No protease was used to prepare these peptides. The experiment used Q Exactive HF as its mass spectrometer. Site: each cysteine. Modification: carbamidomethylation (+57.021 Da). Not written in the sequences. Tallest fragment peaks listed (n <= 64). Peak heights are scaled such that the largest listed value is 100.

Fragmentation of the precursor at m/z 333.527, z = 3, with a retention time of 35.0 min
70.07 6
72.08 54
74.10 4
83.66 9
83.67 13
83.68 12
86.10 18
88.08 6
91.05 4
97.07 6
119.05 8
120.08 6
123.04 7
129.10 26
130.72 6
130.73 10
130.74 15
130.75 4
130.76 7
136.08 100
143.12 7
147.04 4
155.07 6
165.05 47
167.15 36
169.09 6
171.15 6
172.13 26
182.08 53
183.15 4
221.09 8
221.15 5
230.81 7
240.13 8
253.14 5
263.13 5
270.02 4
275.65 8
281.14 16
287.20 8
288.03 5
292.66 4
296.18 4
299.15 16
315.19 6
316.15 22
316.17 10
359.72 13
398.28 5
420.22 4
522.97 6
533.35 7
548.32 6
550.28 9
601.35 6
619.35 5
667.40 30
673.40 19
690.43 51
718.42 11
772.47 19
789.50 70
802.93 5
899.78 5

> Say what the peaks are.
182.08 (y1 +Y), 420.22 (b3 +KQY), 548.32 (b4 +K), 619.35 (b5 +A), 718.42 (b6 +V), 359.72 (b6(2+)), 240.13 (b2-NH3), 601.35 (b5-H2O), 690.43 (a6), 398.28 (internal KAVV), 72.08 (Imm-V), 136.08 (Imm-Y)

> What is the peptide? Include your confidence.
KQYKAVVY, confident

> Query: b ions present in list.
b3, b4, b5 and b6.

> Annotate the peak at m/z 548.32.
m/z 548.32 is assigned as b4, that is, the first 4 residues (KQYK), charge 1+.

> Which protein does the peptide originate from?
Guanine nucleotide-binding protein G(i) subunit alpha-1 (GNAI1, P63096), residues 67 to 74.

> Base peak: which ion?
The m/z 136.08 peak is Imm-Y, meaning the immonium ion of tyrosine.